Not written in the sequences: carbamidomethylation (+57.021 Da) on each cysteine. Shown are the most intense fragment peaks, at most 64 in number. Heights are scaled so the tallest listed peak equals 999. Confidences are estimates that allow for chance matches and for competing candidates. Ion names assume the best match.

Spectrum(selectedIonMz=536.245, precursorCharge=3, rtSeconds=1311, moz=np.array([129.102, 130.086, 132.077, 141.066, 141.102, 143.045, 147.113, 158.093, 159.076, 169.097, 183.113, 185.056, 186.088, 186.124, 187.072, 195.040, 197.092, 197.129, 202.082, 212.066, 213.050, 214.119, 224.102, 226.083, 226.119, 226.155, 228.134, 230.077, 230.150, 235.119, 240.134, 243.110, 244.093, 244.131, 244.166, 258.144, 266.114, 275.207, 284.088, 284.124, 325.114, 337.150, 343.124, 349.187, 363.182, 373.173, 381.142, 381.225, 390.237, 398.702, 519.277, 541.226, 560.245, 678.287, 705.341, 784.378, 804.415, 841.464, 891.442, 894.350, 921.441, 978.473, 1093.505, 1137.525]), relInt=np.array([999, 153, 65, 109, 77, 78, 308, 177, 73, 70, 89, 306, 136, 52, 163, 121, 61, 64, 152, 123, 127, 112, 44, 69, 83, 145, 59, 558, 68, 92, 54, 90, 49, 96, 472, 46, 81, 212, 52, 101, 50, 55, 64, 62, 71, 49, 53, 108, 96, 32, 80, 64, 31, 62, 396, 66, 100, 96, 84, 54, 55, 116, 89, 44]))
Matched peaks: y1 = 147.113; y2 = 275.207; y3 = 390.237; y4 = 519.277; y6 = 705.341; y7 = 804.415; y8 = 891.442; y9 = 978.473; y10 = 1093.505; b2 = 230.077; y1-18 = 129.102; y1-17 = 130.086; b2-18 = 212.066; b2-17 = 213.050; a2 = 202.082; internal SVG-18 = 226.119; internal SVG = 244.131; internal EDK = 373.173
Peptide: DNVNADSSVGEEDKK
Estimated probability: 0.99
Mods: none | Calculated monoisotopic mass: 1605.7118 Da | Bonds covered: 10 of 14 | Taxon: Treponema denticola | Neutral mass: 1605.713 Da | Order taken from the database: D1-N2, V3-A5, G10-E11

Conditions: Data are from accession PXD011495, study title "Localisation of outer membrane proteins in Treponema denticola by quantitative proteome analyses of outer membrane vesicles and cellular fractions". Sampled organism(s): Treponema denticola ATCC 35405. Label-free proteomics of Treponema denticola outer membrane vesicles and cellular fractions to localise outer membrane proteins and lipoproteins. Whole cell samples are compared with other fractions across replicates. Proteolysis: trypsin. Recorded with HCD fragmentation (instrument: Q Exactive).